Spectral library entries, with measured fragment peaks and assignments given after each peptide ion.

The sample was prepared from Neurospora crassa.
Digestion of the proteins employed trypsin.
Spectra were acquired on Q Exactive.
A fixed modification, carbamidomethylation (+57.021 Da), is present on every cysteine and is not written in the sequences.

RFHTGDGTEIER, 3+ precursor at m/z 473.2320
101.0720 10
104.0530 8
110.0720 100 imm. H
112.0870 22 imm. R-NH3
116.0710 7
126.0560 8
129.1030 52
130.0860 7
131.0810 7 int TG-CO
147.1130 12
157.1090 8 y1-H2O
157.1330 8
158.0920 10 y1-NH3
159.0770 11 int TG
169.1330 8
175.1190 72 y1
185.0920 6
197.1290 12
199.1810 83
201.8250 6
207.1240 57
217.0810 21
221.1220 45 b3 2+
226.1190 7
227.1760 9
228.1340 11
239.1500 9
240.1340 22
248.6420 6
249.6320 7
257.1620 6
262.6410 8 b4-H2O 2+
269.1240 10
271.6450 20 b4 2+
275.2080 13
276.1830 9 a2
277.1530 8
291.1490 12 b5-H2O 2+
300.1560 10 b5 2+
304.1770 10 b2
312.1710 7
348.6630 20 b6-H2O 2+
357.6690 8 b6 2+
359.1680 13
377.1750 7 b7-H2O 2+
403.2690 7
413.2420 13 a3
417.2480 48 y3
423.2300 8 b3-H2O
441.2380 48 b3
502.3330 10
528.2750 9 y4-H2O
546.2890 38 y4
554.3030 6
647.3380 10 y5
648.3260 7
704.3620 59 y6
718.4090 69
719.4010 20
748.4100 41
819.3790 12 y7
831.4970 9
876.3990 24 y8
966.5530 6
Match probability: 99%

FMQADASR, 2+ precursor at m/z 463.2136
101.0710 4 imm. Q
102.0550 4
104.0530 6 imm. M
110.0720 100
112.0880 5 imm. R-NH3
115.0870 6
116.0710 4
120.0810 12 imm. F
127.0870 4
129.1030 39
130.0870 13
133.0430 3
136.0760 29
138.0660 3
141.1020 4
143.1180 4
147.1130 13
155.0810 3
157.0970 3
158.0920 5 y1-NH3
159.0760 3
166.0610 3
167.0930 3
173.1290 3
175.1190 21 y1
183.1500 3
186.1240 4
187.1080 4
195.0880 4
197.1290 4
201.1240 4
203.1190 19
215.1400 4
225.0990 13
226.1190 3
234.1440 4
235.1190 4
239.1140 4
244.1660 3
249.1170 3
249.1590 3
251.1220 5 a2
253.0930 6
255.1460 4
258.1570 10
272.1720 6
273.1350 3
301.1300 4
324.1300 3
333.1900 8 y3
354.1410 3
444.2450 3
448.2170 3 y4
455.2690 5
478.2050 3 b4
512.2940 3
516.2260 3
519.2540 5 y5
534.2410 3
626.3330 4
630.2890 3 y6-NH3
647.3120 9 y6
739.4290 6
778.3460 3 y7
Match probability: 99%

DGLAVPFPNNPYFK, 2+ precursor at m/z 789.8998
101.0710 6
110.0720 12
120.0810 42 imm. F
129.1030 15 y1-H2O
136.0760 20 imm. Y
143.1180 12
147.1130 9 y1
159.0920 10
166.0870 6
169.1340 6
171.1130 12
173.1290 7
175.1190 6
177.1030 10
183.1500 6
184.0740 5
185.1650 5
186.0880 11
193.0970 13
197.1290 6
201.1240 19
205.0980 10
212.1040 10
213.0870 6
217.1340 12
221.0930 18
226.1190 6
227.1020 8
243.1090 11
245.1290 7
247.1450 8
258.1450 17 a3
259.1450 10
261.1240 9
267.1350 11
278.1140 35
286.1400 100 b3
294.1810 9 y2
295.1450 9
297.1530 7
300.1200 8
304.1660 7
323.1400 16
326.1450 18 int PNN
332.1610 9
340.1870 6
341.1480 15
348.1910 6
357.1780 41 b4
380.1610 6
397.1880 32
422.2080 7
425.1820 10
428.2510 5
440.2170 6 y7 2+
451.2320 6
479.2300 6
496.2570 11
554.3010 19 y4
668.3390 5 y5
862.4060 5 y7-NH3
879.4360 29 y7
926.4430 9
1123.5640 15 y9
Match probability: 99%

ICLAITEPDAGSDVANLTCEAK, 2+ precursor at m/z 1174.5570
110.0720 17
120.0810 7
129.1030 18 y1-H2O
131.1180 6
133.0430 11 imm. C(cam)
136.0750 13
147.1130 7 y1
157.1340 6 int LA-CO
169.0970 4
175.1200 15
184.0730 4
185.1290 14 int LA
197.1270 9 int IT-H2O
200.1400 5 y2-H2O
213.0860 5 int PD
215.1390 5 int IT
218.1500 4 y2
228.1360 4 int NL
246.1270 22 a2
254.1510 6
257.0960 7
268.1660 7
274.1220 100 b2
282.1450 5
296.1980 23
298.2130 7 int LAI
329.1820 7 y3-H2O
342.1860 5
345.1590 88 int CLA
367.2340 15
381.2480 4
387.2070 69 b3
397.2130 7
428.1940 15
430.2490 19 a4
458.2440 72 b4
507.2240 6 y4
528.3050 5
541.2800 12
542.2750 5
543.2080 12 int PDAGSD
557.2390 7
559.2920 4
599.2880 6
608.2690 26 y5
670.3200 18
688.3360 6
721.3520 13 y6
827.3520 4
835.3920 18 y7
906.4230 12 y8
926.0250 5
926.5340 7
940.4340 4
1005.4960 12 y9
1110.6010 14
1120.5300 4 y10
1157.6060 5
1261.6670 11
1335.6160 6 y13
1547.6990 29 y15
1548.6740 18
1777.7560 4
2265.0020 5
Match probability: 95%